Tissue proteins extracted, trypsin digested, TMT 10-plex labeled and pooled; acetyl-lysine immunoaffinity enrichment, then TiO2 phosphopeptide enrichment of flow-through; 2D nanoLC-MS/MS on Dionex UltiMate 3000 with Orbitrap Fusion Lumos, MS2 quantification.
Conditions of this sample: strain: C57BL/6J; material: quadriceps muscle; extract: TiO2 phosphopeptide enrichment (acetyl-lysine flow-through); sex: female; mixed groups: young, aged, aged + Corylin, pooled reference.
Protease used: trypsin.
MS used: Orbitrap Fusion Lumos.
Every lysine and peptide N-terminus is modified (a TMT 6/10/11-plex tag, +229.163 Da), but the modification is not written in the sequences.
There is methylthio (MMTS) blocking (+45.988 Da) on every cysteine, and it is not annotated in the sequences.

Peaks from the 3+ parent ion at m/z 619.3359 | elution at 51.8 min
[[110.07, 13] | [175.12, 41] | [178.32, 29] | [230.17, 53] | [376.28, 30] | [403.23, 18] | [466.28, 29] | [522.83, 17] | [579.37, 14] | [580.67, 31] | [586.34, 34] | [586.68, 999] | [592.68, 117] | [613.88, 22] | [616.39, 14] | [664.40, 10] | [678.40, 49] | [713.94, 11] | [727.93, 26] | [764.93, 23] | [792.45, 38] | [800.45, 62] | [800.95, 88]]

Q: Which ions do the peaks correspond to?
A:
m/z 175.12: y1
m/z 403.23: y3
m/z 466.28: b5++
m/z 522.83: b6++
m/z 579.37: b7++
m/z 613.88: b8-H3PO4++
m/z 678.40: b9-H3PO4++
m/z 727.93: b10-H3PO4++
m/z 792.45: b11-H3PO4++
m/z 586.68: p-H3PO4+++
m/z 230.17: tag ion

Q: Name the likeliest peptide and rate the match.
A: GASKEILS[Phospho]EVER
Probability correct: 0.99

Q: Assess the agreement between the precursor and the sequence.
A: We calculate m/z 619.3359, so the error is 0.0 ppm.

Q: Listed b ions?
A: b5, b6 and b7.